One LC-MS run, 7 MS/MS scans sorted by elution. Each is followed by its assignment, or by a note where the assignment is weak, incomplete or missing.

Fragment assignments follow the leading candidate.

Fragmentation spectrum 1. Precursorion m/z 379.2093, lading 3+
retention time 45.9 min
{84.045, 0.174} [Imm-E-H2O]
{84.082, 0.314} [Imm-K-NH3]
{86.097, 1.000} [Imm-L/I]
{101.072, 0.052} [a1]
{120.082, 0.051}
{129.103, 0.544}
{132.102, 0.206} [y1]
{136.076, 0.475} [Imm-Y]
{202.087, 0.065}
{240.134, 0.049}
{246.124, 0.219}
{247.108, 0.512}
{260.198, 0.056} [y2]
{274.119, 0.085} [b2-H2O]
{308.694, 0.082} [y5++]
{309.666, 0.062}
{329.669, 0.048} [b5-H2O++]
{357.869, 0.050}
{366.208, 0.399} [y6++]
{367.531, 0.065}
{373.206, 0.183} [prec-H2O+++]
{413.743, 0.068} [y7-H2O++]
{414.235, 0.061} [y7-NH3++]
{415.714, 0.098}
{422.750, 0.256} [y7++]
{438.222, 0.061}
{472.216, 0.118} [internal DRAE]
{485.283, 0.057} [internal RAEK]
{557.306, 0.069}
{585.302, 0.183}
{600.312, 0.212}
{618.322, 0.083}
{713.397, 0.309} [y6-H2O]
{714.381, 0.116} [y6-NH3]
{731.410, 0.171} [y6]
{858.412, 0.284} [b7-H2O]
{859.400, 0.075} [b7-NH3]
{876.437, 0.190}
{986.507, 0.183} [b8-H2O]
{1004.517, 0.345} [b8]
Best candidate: QYLDRAEKL
Match confidence: 0.99
Precursor error: +2.4 ppm; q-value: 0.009; Protein: Vacuolar protein sorting-associated protein 4A (VPS4A, Q9UN37); Residues whose order the peaks leave open: Q1-Y2, R5-E7

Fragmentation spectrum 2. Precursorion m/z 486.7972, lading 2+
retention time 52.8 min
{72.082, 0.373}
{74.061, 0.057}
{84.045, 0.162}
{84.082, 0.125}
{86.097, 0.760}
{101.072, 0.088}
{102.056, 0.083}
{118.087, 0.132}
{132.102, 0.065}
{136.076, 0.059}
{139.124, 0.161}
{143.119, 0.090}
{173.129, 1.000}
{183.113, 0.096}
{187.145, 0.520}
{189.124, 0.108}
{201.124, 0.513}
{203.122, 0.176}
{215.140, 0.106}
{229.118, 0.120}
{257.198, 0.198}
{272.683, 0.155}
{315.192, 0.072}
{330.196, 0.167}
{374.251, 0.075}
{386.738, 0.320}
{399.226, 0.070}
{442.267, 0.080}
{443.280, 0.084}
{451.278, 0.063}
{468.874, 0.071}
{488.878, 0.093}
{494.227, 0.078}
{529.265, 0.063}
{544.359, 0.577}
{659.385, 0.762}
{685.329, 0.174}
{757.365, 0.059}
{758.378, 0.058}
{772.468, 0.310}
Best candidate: unknown

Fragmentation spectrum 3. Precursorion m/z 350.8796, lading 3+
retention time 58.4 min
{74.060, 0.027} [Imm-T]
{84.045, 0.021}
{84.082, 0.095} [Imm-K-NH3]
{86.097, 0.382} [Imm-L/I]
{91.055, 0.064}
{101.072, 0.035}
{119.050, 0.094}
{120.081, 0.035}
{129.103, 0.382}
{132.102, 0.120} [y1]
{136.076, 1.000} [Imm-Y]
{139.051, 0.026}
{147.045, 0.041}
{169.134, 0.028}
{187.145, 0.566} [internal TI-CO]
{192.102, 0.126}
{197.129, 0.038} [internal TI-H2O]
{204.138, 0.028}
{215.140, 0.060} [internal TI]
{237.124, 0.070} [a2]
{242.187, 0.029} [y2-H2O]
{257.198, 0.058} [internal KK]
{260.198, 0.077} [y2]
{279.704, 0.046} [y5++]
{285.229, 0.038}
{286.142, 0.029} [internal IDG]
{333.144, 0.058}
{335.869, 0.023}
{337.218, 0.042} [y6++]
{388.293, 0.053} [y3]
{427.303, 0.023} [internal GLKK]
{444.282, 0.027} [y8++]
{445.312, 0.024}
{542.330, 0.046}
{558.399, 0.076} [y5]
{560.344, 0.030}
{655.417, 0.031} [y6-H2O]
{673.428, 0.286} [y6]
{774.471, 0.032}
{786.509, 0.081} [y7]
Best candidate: YTIDGLKKI
Match confidence: 0.99
Precursor error: +4.6 ppm; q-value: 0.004; Protein: Serine/threonine-protein kinase DCLK1 (DCLK1, O15075); Residues whose order the peaks leave open: G5-L6

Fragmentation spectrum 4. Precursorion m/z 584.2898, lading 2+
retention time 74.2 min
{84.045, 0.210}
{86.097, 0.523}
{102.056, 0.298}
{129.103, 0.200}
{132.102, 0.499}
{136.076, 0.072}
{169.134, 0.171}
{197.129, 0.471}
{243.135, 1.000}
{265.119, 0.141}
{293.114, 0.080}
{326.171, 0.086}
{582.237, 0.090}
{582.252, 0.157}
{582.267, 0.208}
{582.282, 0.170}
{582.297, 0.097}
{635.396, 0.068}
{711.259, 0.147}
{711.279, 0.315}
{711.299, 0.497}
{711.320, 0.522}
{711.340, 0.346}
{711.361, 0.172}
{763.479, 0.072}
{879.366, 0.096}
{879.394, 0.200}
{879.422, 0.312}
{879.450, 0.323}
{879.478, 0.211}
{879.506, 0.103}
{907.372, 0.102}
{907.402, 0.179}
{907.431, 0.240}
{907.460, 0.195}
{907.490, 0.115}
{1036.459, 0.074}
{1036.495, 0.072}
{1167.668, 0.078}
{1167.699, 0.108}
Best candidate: no confident match

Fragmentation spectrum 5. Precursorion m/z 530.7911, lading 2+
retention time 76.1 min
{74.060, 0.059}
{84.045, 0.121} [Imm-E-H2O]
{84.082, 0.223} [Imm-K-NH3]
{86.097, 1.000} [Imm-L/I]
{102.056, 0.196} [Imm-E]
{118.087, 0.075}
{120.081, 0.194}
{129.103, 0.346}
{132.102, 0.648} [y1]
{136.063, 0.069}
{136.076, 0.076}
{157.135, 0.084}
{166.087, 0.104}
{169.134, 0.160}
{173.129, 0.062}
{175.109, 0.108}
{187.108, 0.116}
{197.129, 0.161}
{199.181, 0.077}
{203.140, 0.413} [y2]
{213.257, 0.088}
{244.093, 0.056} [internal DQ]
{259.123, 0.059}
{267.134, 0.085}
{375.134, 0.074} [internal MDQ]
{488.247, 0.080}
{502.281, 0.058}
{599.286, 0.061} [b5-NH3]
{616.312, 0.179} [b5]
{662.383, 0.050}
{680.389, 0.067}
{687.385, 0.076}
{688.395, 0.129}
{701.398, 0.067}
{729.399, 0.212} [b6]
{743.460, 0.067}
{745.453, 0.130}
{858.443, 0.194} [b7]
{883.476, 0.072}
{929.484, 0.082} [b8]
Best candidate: KLMDQLEAL
Match confidence: 0.95
Precursor error: +4.0 ppm; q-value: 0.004; Protein: Vacuolar protein sorting-associated protein VTA1 homolog (VTA1, Q9NP79); Residues whose order the peaks leave open: K1-Q5

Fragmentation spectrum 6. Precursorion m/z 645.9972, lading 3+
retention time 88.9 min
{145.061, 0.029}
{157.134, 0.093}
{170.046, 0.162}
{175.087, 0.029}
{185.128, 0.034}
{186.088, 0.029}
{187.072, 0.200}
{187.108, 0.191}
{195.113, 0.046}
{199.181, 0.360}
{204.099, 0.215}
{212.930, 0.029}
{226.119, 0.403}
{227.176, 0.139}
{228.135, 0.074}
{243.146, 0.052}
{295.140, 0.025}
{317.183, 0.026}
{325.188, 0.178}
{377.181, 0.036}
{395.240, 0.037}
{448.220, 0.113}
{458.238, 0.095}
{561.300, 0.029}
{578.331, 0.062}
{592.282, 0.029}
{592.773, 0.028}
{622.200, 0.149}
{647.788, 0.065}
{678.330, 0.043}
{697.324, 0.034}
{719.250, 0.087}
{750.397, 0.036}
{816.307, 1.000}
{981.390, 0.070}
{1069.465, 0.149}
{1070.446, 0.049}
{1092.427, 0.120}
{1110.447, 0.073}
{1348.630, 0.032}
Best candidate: unassigned

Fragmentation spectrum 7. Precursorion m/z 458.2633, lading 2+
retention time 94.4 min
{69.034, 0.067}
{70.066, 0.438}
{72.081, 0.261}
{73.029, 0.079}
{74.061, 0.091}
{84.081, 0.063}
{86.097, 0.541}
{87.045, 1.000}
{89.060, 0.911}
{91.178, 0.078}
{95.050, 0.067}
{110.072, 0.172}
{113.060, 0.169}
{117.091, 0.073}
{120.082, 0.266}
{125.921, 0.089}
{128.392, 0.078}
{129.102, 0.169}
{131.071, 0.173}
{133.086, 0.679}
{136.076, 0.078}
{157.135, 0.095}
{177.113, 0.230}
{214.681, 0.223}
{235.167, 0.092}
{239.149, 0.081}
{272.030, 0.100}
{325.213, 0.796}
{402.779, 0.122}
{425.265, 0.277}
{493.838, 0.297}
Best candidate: not identified

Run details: Species of origin: Homo sapiens. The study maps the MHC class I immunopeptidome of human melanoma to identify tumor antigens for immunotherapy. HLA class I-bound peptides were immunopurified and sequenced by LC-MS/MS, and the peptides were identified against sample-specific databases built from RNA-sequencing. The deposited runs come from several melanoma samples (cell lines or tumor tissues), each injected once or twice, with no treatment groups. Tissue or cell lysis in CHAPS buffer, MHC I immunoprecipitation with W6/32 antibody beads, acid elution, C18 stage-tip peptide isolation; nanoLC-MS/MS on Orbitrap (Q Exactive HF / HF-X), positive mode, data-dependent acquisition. The sample: extract: MHC class I immunoprecipitated peptides. No protease was added before measurement.